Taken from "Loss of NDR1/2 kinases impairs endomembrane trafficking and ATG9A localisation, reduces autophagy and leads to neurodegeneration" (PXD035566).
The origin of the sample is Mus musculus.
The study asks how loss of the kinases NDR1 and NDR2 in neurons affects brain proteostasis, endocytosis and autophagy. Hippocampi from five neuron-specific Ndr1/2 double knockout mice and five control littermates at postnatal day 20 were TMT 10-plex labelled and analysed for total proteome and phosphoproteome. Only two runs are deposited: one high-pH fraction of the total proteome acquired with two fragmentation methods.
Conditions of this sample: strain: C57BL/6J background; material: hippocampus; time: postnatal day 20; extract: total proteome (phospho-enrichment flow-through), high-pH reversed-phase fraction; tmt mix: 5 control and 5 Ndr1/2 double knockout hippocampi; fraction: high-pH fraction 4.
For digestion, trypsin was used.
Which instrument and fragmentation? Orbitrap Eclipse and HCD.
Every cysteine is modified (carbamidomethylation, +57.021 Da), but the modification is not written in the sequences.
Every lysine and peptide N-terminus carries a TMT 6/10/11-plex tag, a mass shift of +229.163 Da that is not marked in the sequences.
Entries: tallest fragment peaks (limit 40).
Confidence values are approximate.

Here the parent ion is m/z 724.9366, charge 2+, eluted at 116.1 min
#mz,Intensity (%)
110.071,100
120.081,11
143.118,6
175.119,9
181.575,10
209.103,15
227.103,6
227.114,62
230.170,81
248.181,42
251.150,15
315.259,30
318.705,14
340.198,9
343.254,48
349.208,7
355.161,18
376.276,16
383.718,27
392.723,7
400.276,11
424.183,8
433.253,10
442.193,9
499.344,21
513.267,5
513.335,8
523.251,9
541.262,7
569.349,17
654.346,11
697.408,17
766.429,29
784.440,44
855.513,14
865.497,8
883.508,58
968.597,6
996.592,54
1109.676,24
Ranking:
  IPEQSVLLLHA 0.99
Elemental formula: C64[13C]4H114N15[15N]O18
Calculated mass: 1447.8602 Da
Precursor mass error: -1.0 ppm
Share of listed intensity explained: 75%
Cleavages seen: 8 of 10
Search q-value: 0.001
Peptide ends: one end was not made by the enzyme
Interpreted peaks:
227.114: y2 +HA
340.198: y3 +L
343.254: b1 +I
569.349: b3 +PE
697.408: b4 +Q
784.440: b5 +S
883.508: b6 +V
996.592: b7 +L
1109.676: b8 +L
209.103: y2-18
766.429: b5-18
865.497: b6-18
315.259: a1
855.513: a6
968.597: a7
227.103: int(PE)
251.150: int(LH)
355.161: int(PEQ)
442.193: int(PEQS)
541.262: int(PEQSV)
654.346: int(PEQSVL)
110.071: immonium H
230.170: cleaved tag